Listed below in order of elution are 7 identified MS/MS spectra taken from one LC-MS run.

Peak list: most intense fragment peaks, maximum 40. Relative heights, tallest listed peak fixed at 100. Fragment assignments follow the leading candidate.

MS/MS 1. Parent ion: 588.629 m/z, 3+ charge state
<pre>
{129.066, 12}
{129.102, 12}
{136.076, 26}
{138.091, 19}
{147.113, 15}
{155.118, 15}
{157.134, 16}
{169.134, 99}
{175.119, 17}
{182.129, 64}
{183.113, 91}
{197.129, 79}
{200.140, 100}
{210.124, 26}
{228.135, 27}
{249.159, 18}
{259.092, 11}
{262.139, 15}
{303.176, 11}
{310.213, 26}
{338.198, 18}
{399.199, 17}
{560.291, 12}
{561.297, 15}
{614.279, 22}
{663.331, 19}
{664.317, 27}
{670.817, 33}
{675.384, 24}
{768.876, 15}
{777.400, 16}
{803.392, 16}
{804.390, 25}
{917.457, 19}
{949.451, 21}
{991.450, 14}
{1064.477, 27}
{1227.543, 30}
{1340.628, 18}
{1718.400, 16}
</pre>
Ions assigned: y1 at 147.113, y2 at 262.139, y3 at 399.199, y5 at 664.317, y6 at 777.400, y8 at 949.451, y9 at 1064.477, y10 at 1227.543, y10(2+) at 614.279, y11 at 1340.628, y11(2+) at 670.817, y13(2+) at 768.876, b2 at 228.135, y1-H2O at 129.102, b2-H2O at 210.124, a2 at 200.140, internal PVL at 310.213, imm(Y) at 136.076
Match: QVPVLYDGDLHQHDK (0.99)

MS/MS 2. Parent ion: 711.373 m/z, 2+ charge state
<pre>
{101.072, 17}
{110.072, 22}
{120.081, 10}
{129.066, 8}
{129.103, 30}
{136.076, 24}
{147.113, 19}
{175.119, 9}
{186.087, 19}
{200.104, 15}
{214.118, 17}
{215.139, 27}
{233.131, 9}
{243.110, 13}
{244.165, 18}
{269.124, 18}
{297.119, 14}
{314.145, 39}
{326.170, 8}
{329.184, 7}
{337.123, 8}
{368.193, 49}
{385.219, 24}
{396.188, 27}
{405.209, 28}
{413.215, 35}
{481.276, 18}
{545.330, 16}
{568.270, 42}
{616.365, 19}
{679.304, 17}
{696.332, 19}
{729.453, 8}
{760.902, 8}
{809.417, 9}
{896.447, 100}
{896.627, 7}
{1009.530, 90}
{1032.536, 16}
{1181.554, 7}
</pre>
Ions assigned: y1 at 147.113, y4 at 405.209, y5 at 568.270, y6 at 696.332, y7 at 809.417, y8 at 896.447, y9 at 1009.530, b2 at 129.066, b3 at 200.104, b4 at 314.145, b5 at 413.215, y1-H2O at 129.103, y6-NH3 at 679.304, b4-NH3 at 297.119, b5-NH3 at 396.188, a2 at 101.072, a5 at 385.219, internal AN at 186.087, internal NV at 214.118, internal GAN at 243.110, internal SLQ at 329.184, imm(Y) at 136.076
Match: AGANVISLQYGSNK (0.99)

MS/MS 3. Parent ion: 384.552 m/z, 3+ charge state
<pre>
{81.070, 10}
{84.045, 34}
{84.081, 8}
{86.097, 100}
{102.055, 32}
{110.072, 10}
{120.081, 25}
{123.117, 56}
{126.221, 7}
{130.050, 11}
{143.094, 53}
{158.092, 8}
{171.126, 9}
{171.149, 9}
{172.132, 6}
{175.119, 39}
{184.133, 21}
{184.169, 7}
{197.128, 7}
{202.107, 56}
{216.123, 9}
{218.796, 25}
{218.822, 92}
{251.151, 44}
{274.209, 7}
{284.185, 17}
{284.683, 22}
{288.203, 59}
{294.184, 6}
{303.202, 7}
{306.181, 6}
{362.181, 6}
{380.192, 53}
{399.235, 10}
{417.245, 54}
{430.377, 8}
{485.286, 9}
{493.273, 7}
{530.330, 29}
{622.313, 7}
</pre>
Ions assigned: y1 at 175.119, y2 at 288.203, y3 at 417.245, y4 at 530.330, b2 at 251.151, b3 at 380.192, b4 at 493.273, b5 at 622.313, y1-NH3 at 158.092, y3-H2O at 399.235, b3-H2O at 362.181, imm(E-H2O) at 84.045, imm(L/I) at 86.097, imm(E) at 102.055, imm(H) at 110.072
Match: LHELELELR (0.99)

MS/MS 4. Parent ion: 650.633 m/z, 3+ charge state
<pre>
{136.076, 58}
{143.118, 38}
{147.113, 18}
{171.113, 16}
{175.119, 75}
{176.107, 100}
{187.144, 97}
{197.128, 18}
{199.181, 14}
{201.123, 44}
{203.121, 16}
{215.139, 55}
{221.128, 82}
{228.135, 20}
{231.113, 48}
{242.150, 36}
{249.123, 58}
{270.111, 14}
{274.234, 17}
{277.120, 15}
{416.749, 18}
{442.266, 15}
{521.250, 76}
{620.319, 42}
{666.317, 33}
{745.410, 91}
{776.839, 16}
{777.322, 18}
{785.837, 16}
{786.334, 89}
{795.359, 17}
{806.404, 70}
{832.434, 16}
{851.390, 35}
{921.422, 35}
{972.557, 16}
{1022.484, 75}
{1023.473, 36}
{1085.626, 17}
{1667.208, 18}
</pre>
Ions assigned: y1 at 175.119, y4 at 521.250, y5 at 620.319, y6 at 806.404, y7 at 921.422, y8 at 1022.484, y14(2+) at 851.390, b2 at 249.123, y13-H2O(2+) at 785.837, y13-NH3(2+) at 786.334, b2-H2O at 231.113, a2 at 221.128, internal TI-CO at 187.144, internal TI-H2O at 197.128, internal TI at 215.139, internal IQ at 242.150
Match: FTIQEDGHTDWVSC[+57.0215]VR (0.90)

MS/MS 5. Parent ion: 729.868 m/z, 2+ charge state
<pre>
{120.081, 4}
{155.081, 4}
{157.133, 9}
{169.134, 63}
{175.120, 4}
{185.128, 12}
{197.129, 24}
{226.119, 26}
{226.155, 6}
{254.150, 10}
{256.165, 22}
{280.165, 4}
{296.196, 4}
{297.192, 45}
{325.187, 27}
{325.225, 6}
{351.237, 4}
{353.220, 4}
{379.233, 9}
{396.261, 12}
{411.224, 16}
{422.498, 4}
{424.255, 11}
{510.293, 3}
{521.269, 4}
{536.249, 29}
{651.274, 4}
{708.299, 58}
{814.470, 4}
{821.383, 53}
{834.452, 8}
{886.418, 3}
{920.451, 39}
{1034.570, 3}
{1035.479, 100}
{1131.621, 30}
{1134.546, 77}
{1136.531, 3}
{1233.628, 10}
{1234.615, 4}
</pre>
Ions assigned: y1 at 175.120, y4 at 536.249, y5 at 651.274, y6 at 708.299, y7 at 821.383, y8 at 920.451, y9 at 1035.479, y10 at 1134.546, b3 at 226.119, b4 at 325.187, b5 at 424.255, b6-H2O at 521.269, a4 at 297.192, a5 at 396.261, internal GP at 155.081, internal PV-CO at 169.134, internal PV at 197.129, internal GPV at 254.150, internal PVV at 296.196, internal GPVV at 353.220, internal PVVD at 411.224, internal PVVDV at 510.293
Match: AGPVVDVLGDEMTR (0.99)

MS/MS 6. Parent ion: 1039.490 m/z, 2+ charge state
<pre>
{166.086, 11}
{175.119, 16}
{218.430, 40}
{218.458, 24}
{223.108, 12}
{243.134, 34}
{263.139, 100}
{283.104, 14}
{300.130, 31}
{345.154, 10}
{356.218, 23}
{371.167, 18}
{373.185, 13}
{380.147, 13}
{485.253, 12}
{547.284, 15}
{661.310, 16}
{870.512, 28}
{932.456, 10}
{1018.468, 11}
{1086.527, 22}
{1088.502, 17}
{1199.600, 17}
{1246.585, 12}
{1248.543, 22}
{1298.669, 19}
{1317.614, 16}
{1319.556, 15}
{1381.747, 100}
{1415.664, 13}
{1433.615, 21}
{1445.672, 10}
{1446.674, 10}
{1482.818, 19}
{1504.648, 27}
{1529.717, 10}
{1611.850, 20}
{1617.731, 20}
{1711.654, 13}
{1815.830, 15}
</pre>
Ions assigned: y1 at 166.086, y2 at 263.139, y8 at 932.456, b3 at 300.130, b4 at 371.167, b18 at 1815.830, y3-H2O at 373.185, b3-NH3 at 283.104
Match: NGQAGAADLAYNHYGLAQPF (0.90)

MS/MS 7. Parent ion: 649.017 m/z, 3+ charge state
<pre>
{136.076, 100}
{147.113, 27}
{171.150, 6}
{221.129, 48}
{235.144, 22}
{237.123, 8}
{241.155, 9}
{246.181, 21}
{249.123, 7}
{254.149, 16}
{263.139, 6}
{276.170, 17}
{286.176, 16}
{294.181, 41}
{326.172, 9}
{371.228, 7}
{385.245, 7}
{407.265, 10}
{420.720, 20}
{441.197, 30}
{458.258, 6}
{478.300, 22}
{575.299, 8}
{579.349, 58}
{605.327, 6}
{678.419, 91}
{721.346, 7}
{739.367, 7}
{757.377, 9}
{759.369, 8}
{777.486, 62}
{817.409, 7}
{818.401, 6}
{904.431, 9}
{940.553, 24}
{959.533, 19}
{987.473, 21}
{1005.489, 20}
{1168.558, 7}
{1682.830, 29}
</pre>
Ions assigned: y1 at 147.113, y2 at 294.181, y3 at 407.265, y4 at 478.300, y5 at 579.349, y6 at 678.419, y7 at 777.486, y8 at 940.553, b2 at 249.123, b7 at 817.409, b9 at 1005.489, b10 at 1168.558, y2-H2O at 276.170, b9-H2O at 987.473, a2 at 221.129, internal YV-CO at 235.144, internal YV at 263.139, internal TAL at 286.176, internal PLD at 326.172, internal VVTA at 371.228, internal VTAL at 385.245, internal PLDD at 441.197, imm(Y) at 136.076
Match: TFKPLDDSTYVVTALFK (0.99)

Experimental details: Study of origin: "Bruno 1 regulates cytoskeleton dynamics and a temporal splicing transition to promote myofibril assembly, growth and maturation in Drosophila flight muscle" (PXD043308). The analysed material came from Drosophila melanogaster. The study examines how the CELF family RNA-binding protein Bruno 1 (Bru1) controls myofibril assembly, growth and maturation and a developmental splicing transition in Drosophila indirect flight muscle. Whole-proteome label-free mass spectrometry compared control (w1118) and bru1 mutant (bru1M2) flight muscle at 72 h after puparium formation and in 1-day adults, with 4 biological replicates per genotype, alongside mRNA-Seq. Sample details: material: flight muscle. Digested with trypsin. Instrument used: Q Exactive HF. Fragmentation used: HCD.